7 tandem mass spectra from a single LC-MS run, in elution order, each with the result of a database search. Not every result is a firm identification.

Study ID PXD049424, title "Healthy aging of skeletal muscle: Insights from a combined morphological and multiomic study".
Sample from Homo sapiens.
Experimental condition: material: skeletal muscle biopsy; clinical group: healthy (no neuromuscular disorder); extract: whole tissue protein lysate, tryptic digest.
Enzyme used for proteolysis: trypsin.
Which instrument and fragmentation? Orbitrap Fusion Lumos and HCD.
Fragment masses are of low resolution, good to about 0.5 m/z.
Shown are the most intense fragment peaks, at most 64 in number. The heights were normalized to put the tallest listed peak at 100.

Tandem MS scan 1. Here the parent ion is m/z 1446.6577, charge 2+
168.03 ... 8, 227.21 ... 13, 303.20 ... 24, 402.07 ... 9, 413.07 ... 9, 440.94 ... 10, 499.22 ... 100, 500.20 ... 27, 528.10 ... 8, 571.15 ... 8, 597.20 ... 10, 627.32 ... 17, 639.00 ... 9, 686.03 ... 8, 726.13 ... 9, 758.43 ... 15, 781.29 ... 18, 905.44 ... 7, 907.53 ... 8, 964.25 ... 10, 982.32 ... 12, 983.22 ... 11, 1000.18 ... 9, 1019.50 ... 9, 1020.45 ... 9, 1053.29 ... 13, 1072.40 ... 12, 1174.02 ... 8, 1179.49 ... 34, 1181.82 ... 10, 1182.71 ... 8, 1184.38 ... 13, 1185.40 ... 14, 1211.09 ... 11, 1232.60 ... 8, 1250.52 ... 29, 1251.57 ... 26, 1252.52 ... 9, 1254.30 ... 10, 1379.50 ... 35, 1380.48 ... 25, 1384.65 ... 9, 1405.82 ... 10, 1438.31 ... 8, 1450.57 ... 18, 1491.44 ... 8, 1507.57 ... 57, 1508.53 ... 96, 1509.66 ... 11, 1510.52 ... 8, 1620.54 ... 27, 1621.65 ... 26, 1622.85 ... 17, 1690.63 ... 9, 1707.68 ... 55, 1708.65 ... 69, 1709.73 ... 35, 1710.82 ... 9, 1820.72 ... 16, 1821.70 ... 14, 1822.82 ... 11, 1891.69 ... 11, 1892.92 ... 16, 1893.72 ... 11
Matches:
- AGGAESGPEEDALSLGAEAC(+57.02)NFMQPVGAR picked at isotope +1, 0.99
Modifications: carbamidomethylation on C20; Formula: C119H187N35O45S2; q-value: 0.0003; From protein: Synaptopodin 2-like protein (SYNPO2L, Q9H987); Neutral mass: 2891.301 Da (M+1 peak); Order not fixed by the main ion series: A1-D11, G27-R29
Assignments: 303.20 (y3) | 402.07 (y4) | 499.22 (y5) | 627.32 (y6) | 758.43 (y7) | 905.44 (y8) | 1019.50 (y9) | 1179.49 (y10) | 1250.52 (y11) | 1379.50 (y12) | 1450.57 (y13) | 1507.57 (y14) | 1620.54 (y15) | 1707.68 (y16) | 1820.72 (y17) | 1891.69 (y18) | 1000.18 (b11) | 1184.38 (b13) | 1384.65 (b15) | 1690.63 (y16-NH3) | 168.03 (b3-H2O) | 982.32 (b11-H2O) | 1053.29 (b12-H2O) | 500.20 (y5+i) | 1251.57 (y11+i) | 1380.48 (y12+i) | 1621.65 (y15+i) | 1708.65 (y16+i) | 1821.70 (y17+i)

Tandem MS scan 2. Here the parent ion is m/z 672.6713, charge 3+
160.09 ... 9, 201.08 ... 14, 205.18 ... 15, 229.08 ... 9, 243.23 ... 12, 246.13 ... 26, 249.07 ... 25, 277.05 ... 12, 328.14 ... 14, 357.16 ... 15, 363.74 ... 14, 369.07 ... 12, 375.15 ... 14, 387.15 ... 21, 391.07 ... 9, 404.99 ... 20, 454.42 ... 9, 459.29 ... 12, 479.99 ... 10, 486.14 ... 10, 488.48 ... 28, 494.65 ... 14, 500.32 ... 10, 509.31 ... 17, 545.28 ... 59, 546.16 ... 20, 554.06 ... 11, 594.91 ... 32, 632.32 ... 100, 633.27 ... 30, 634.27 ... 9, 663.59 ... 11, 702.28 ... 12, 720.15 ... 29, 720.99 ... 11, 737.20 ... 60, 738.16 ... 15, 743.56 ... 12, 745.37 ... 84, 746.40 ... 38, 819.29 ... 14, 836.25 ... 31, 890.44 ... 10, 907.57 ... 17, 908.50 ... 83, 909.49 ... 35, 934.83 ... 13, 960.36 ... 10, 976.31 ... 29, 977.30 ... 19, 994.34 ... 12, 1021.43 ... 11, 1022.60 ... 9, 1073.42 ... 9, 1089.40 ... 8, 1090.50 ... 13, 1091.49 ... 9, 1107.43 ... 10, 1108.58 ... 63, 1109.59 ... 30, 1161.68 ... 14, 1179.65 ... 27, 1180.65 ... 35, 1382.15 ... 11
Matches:
- MTFENNVASLYLSGIEVK picked at isotope +1, 0.70
Neutral mass: 2014.992 Da (M+1 peak)
Assignments: 246.13 (y2) | 375.15 (y3) | 545.28 (y5) | 632.32 (y6) | 745.37 (y7) | 908.50 (y8) | 1021.43 (y9) | 1108.58 (y10) | 1179.65 (y11) | 509.31 (b4) | 737.20 (b6) | 836.25 (b7) | 994.34 (b9) | 1107.43 (b10) | 934.83 (b17^2) | 229.08 (y2-NH3) | 357.16 (y3-H2O) | 890.44 (y8-H2O) | 819.29 (b7-NH3) | 1090.50 (b10-NH3 or y10-H2O) | 546.16 (y5+i) | 633.27 (y6+i) | 738.16 (b6+i) | 746.40 (y7+i) | 909.49 (y8+i) | 1022.60 (y9+i) | 1109.59 (y10+i)

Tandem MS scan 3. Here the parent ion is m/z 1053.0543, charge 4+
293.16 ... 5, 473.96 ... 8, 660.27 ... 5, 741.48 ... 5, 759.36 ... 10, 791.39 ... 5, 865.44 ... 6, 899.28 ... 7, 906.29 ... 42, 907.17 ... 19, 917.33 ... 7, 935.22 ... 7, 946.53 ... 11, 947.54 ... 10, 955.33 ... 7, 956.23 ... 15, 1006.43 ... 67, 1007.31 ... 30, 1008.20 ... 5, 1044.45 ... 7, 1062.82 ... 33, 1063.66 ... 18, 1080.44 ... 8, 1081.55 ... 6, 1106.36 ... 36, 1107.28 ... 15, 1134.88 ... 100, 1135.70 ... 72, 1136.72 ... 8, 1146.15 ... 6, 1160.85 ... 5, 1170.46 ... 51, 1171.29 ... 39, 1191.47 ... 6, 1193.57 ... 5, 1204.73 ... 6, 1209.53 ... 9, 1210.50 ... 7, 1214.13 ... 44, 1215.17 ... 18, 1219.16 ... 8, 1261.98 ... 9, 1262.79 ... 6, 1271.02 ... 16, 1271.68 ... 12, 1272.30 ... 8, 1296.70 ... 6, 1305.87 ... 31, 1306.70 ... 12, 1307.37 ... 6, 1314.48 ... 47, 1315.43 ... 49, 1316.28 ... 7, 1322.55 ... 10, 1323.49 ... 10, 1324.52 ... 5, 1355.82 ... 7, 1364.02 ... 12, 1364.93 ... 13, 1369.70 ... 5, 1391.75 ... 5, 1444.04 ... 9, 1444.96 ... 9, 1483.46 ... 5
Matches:
- EASKEDVGTYELC(+57.02)VSNSAGSITVPITIIVLDRPGPPGPIR picked at isotope +1, 0.35
Neutral mass: 4208.188 Da (M+1 peak)
Assignments: 946.53 (y9) | 473.96 (y9^2) | 906.29 (y17^2) | 1006.43 (y19^2) | 1062.82 (y20^2) | 1106.36 (y21^2) | 1134.88 (y22^2) | 1170.46 (y23^2) | 1214.13 (y24^2) | 1271.02 (y25^2) | 1314.48 (y26^2) | 1364.02 (y27^2) | 1444.04 (y28^2) | 660.27 (b6) | 759.36 (b7) | 917.33 (b9) | 1080.44 (b10) | 1209.53 (b11) | 1322.55 (b12) | 791.39 (b14^2) | 1369.70 (y13-NH3) | 1204.73 (y24-H2O^2) | 1261.98 (y25-H2O^2) | 1191.47 (b11-H2O) | 1081.55 (b10+i) | 1210.50 (b11+i) | 1323.49 (b12+i)

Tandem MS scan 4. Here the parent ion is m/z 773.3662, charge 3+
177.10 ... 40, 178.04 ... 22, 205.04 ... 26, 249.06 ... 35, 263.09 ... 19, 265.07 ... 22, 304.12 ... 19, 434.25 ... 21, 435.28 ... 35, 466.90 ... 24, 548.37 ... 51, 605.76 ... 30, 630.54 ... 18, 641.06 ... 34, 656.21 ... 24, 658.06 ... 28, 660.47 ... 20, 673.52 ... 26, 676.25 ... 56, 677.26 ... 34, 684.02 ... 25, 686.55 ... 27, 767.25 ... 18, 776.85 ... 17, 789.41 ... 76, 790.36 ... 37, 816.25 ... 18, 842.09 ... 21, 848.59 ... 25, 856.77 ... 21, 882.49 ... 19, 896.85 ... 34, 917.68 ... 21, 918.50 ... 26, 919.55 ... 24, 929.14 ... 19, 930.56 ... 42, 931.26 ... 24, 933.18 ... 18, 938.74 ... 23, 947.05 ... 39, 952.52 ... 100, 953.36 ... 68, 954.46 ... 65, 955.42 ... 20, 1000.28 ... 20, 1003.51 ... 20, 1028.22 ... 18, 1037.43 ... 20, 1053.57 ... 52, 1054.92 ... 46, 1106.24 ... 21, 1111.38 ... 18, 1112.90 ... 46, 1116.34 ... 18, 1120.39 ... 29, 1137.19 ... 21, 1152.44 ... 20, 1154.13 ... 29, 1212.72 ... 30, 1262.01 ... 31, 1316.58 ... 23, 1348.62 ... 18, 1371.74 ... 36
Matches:
- GFFDPNTEENLTYLQLMER picked at isotope +1, 0.85
Modifications: none; Formula: C103H153N25O34S; From protein: Plectin (PLEC, Q15149); Neutral mass: 2317.077 Da (M+1 peak); Order not fixed by the main ion series: G1-F2, F3-E9, N10-L11, E18-R19
Assignments: 304.12 (y2) | 435.28 (y3) | 548.37 (y4) | 676.25 (y5) | 789.41 (y6) | 952.52 (y7) | 1053.57 (y8) | 641.06 (y10^2) | 205.04 (b2) | 1037.43 (b9) | 1348.62 (b12-NH3) | 933.18 (b16-H2O^2) | 177.10 (a2) | 767.25 (prec-H2O^3) | 790.36 (y6+i) | 953.36 (y7+i)

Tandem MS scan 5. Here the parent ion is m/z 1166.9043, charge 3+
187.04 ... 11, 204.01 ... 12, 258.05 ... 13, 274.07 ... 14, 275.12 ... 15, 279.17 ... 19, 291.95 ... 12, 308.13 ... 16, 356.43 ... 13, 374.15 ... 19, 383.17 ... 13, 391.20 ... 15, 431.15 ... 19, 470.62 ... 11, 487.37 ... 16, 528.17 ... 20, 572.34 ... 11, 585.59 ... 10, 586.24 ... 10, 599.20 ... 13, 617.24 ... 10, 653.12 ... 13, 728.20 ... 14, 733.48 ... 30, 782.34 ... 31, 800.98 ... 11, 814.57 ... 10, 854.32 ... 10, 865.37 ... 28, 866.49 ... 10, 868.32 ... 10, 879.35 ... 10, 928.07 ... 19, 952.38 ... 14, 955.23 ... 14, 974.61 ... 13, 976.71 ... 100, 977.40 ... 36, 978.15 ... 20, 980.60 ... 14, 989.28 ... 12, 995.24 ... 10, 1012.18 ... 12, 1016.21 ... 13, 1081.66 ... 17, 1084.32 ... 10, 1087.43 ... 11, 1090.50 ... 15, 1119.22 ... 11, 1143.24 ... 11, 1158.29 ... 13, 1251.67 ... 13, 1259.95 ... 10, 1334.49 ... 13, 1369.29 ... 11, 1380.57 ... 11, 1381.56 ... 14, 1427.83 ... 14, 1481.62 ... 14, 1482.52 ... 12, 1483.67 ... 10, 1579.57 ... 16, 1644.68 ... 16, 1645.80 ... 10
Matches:
- FD(-18.01)DVSAESITLSWNPPLYTGGC(+57.02)QITNYIVQK, 0.15
- FDD(-18.01)VSAESITLSWNPPLYTGGC(+57.02)QITNYIVQK, 0.15
- FDDVS(-18.01)AESITLSWNPPLYTGGC(+57.02)QITNYIVQK, 0.05
The doubt is over which residue is modified.
Neutral mass: 3497.691 Da
Assignments under the best match: 275.12 (y2) | 374.15 (y3) | 487.37 (y4) | 865.37 (y7) | 1380.57 (y12) | 1481.62 (y13) | 879.35 (y15^2) | 976.71 (y17^2) | 617.24 (b6) | 258.05 (y2-NH3) | 528.17 (b5-H2O) | 599.20 (b6-H2O) | 728.20 (b7-H2O) | 431.15 (a4) | 928.07 (y16^2 or b17^2) | 1644.68 (y14 or b15) | 866.49 (y7+i) | 1482.52 (y13+i)

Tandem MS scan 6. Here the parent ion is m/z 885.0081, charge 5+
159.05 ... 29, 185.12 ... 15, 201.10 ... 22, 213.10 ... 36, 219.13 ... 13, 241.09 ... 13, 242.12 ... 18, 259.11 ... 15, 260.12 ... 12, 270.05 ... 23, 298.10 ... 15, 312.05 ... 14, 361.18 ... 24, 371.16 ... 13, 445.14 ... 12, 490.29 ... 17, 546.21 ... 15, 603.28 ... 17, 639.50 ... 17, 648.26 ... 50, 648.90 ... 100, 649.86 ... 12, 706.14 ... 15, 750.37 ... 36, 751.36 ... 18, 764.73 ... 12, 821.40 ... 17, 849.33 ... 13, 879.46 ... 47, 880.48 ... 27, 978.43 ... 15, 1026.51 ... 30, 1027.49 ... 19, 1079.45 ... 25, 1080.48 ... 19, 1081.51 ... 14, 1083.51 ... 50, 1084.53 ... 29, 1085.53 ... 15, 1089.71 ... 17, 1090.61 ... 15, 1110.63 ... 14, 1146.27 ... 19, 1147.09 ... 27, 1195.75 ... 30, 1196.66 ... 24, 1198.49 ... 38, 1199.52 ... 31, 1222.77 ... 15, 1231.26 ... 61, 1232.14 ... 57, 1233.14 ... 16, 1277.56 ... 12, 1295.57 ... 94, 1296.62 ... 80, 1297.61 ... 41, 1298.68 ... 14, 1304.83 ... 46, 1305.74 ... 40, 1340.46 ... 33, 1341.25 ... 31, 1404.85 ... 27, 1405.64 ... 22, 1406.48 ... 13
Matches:
- LKPESMYETWEDDMDGIHIVAFAEEADPDGFEFLETLK picked at isotope +3, 0.99
Modifications: none; Formula: C199H289N43O67S2; From protein: Calsequestrin-1 (CASQ1, P31415); Neutral mass: 4420.004 Da (M+3 peak); Order not fixed by the main ion series: L1-K2, P3-Y7, W10-H18, E25-D27, L37-K38
Assignments: 260.12 (y2) | 361.18 (y3) | 490.29 (y4) | 603.28 (y5) | 750.37 (y6) | 879.46 (y7) | 1026.51 (y8) | 1083.51 (y9) | 1198.49 (y10) | 1295.57 (y11) | 648.26 (y11^2) | 242.12 (b2) | 849.33 (b7) | 978.43 (b8) | 1079.45 (b9) | 1089.71 (b18^2) | 1146.27 (b19^2) | 1195.75 (b20^2) | 1231.26 (b21^2) | 1304.83 (b22^2) | 1340.46 (b23^2) | 1404.85 (b24^2) | 1277.56 (y11-H2O) | 159.05 (immonium W) | 751.36 (y6+i) | 880.48 (y7+i) | 1027.49 (y8+i) | 1080.48 (b9+i) | 1084.53 (y9+i) | 1199.52 (y10+i) | 1296.62 (y11+i)

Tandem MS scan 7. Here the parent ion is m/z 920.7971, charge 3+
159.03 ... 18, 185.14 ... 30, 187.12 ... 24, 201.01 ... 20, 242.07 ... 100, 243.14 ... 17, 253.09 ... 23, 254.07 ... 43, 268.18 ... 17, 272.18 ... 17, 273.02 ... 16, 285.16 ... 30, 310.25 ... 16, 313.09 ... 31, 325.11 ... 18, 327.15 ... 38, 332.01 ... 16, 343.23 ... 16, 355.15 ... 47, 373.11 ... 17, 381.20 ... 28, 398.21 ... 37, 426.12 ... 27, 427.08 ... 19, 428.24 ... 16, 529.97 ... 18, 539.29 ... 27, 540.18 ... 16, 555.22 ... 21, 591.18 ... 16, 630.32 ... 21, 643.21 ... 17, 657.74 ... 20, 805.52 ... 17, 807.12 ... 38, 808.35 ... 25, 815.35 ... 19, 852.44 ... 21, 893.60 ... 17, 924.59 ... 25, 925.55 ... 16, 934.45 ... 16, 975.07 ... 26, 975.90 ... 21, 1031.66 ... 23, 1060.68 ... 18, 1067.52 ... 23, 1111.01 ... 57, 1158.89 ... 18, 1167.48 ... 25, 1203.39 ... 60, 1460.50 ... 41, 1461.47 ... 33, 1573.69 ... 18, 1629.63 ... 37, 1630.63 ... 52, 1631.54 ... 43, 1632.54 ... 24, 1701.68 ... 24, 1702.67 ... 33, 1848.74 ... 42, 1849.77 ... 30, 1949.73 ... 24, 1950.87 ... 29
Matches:
- AGLLALSALTFAGLCYFNYHDVGICK, 0.90
Modifications: none; Formula: C128H194N30O34S2; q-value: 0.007; From protein: Succinate dehydrogenase [ubiquinone] cytochrome b small subunit, mitochondrial (SDHD, O14521); Neutral mass: 2759.369 Da; Order not fixed by the main ion series: A1-L3, S7-F11, A12-N18, Y19-K26
Assignments: 934.45 (y8) | 1702.67 (y15) | 1203.39 (y22^2) | 242.07 (b3) | 355.15 (b4) | 426.12 (b5) | 539.29 (b6) | 529.97 (b11^2) | 327.15 (a4) | 398.21 (a5)